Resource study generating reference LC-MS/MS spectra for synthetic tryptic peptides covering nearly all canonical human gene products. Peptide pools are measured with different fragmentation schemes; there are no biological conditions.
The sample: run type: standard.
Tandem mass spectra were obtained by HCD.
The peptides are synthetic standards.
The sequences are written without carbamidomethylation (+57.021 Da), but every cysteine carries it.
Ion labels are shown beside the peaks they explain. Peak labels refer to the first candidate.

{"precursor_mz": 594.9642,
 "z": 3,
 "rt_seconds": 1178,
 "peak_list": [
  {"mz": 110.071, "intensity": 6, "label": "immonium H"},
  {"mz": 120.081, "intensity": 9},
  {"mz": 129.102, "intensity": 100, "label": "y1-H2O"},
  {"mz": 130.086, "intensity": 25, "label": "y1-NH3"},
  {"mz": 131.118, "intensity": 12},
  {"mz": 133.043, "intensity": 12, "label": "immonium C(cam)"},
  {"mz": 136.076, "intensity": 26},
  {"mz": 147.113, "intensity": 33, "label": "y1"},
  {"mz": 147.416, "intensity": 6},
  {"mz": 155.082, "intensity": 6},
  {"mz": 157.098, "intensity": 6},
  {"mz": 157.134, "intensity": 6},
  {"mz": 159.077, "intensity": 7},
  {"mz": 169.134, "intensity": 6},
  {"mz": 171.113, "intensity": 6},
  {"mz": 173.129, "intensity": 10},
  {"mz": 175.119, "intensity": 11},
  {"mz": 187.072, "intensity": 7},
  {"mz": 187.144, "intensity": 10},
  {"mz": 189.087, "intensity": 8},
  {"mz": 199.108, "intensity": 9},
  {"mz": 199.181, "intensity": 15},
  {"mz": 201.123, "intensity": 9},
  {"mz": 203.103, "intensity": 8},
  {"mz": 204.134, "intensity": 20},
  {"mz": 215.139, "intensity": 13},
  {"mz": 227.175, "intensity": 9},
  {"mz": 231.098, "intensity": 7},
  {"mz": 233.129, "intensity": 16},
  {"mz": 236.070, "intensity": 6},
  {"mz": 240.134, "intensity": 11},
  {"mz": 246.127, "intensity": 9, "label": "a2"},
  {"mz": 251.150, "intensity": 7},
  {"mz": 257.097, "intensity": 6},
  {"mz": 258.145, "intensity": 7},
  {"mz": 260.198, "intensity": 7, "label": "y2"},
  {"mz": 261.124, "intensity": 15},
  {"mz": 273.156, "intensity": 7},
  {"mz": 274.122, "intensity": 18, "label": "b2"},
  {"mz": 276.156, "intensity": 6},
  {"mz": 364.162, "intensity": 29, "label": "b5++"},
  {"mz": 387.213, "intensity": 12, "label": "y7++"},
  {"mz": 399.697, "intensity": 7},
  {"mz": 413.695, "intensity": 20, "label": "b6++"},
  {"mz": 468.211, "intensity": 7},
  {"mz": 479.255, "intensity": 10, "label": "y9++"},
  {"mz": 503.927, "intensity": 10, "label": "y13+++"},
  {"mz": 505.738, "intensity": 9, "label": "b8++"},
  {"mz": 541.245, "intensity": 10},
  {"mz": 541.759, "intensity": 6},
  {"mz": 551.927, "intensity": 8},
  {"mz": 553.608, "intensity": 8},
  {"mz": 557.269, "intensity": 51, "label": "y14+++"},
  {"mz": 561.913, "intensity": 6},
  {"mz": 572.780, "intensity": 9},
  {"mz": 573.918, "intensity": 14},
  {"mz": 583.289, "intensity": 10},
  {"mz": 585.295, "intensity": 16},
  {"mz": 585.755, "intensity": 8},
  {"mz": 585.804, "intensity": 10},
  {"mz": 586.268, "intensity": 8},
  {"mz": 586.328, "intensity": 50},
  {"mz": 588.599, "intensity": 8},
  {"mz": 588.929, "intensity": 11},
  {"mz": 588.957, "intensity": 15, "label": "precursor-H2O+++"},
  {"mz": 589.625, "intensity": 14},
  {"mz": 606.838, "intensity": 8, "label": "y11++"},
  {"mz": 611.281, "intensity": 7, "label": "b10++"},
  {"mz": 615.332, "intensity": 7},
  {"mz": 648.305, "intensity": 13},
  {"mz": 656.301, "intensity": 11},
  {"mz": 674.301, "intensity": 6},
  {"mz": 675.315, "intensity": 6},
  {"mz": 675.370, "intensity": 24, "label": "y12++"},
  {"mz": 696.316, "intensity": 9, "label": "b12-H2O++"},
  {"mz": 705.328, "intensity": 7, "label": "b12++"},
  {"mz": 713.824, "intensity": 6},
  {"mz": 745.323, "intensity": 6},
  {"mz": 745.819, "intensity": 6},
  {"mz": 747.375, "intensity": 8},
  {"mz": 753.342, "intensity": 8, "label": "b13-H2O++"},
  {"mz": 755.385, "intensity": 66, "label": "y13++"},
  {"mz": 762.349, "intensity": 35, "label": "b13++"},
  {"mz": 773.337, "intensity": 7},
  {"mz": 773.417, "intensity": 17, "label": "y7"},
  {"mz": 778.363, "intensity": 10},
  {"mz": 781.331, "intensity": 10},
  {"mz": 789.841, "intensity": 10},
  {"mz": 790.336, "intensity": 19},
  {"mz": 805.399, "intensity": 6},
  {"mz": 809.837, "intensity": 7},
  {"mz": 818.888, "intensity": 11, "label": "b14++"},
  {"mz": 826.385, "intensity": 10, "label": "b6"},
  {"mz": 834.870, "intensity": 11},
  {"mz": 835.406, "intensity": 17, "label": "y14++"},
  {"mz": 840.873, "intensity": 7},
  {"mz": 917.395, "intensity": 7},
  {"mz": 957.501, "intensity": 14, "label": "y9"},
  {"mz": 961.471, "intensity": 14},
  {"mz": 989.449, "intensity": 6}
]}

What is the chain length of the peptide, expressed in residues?
15 residues in total.

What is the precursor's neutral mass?
Multiplying (m/z − 1.00728) by 3 gives a neutral mass of 1781.871 Da.

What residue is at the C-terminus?
K, that is, lysine.

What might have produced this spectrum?
1. LCCHRVPSPNSTNLK 99%